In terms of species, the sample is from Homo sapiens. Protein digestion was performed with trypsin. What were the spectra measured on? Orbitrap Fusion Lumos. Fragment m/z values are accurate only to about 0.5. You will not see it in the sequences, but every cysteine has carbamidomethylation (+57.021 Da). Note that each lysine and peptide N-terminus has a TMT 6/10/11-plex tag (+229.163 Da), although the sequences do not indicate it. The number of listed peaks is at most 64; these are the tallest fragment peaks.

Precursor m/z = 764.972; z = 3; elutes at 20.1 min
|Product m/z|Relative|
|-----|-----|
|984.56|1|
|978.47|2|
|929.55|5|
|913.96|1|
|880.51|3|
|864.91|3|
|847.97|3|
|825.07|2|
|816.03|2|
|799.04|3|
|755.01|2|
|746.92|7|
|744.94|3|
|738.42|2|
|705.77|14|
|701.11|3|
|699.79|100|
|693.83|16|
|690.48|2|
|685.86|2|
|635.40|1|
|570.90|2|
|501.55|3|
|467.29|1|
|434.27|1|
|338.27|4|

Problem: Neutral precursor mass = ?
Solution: It comes to 2291.894 Da, via (m/z − 1.00728) × 3.

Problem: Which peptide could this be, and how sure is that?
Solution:
* RDS(ph)EEEFGS(ph)ERDEYR, 0.99

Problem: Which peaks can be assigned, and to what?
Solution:
y11-H3PO4^2	699.79
b13-H3PO4^2	929.55
y2	338.27
b2	501.55
b12-H3PO4^2	864.91
y9-H3PO4^2	570.90
b13^2	978.47
y5	738.42
y3	467.29

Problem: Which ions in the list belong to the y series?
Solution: y2, y3 and y5.